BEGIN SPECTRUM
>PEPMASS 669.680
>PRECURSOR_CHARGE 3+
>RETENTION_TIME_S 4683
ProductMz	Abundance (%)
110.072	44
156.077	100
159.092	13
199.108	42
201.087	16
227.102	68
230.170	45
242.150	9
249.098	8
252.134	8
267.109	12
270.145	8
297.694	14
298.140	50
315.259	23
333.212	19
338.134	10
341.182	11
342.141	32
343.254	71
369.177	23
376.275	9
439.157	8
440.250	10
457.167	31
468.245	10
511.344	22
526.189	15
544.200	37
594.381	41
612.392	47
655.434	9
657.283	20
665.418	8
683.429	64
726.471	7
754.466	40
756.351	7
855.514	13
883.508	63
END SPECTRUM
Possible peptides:
* [TMT6plex]-LPATAAEPEAAVISN[Deamidated]GEH (prob. 99%)
Modifications: a TMT 6/10/11-plex tag on the N-terminus and deamidation on N15
Calculated mass: 2006.0159 Da
Bonds covered: 12 of 17
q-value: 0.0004
Observed mass: 2006.018 Da
Residues whose order the peaks leave open: P2-A3, P8-A11, G16-E17
Peak assignments:
- 156.08: y1
- 342.14: y3
- 457.17: y4
- 544.20: y5
- 657.28: y6
- 756.35: y7
- 343.25: b1
- 511.34: b3
- 612.39: b4
- 683.43: b5
- 754.47: b6
- 883.51: b7
- 267.11: y2-H2O
- 439.16: y4-H2O
- 526.19: y5-H2O
- 594.38: b4-H2O
- 665.42: b5-H2O
- 315.26: a1
- 655.43: a5
- 726.47: a6
- 855.51: a7
- 199.11: int EP-CO
- 201.09: int AE
- 227.10: int EP
- 242.15: int AAV
- 252.13: int PAT-H2O
- 270.15: int PAT
- 298.14: int AEP
- 341.18: int PATA
- 369.18: int AAEP
- 468.25: int PEAAV
- 110.07: immonium H
- 230.17: intact tag

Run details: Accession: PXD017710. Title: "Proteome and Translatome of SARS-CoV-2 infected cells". Species of origin: Homo sapiens. Conditions of this sample: run type: fraction series; material: cells; fraction: 1. The proteins had been digested by trypsin. Instrument and fragmentation method: Q Exactive HF, HCD.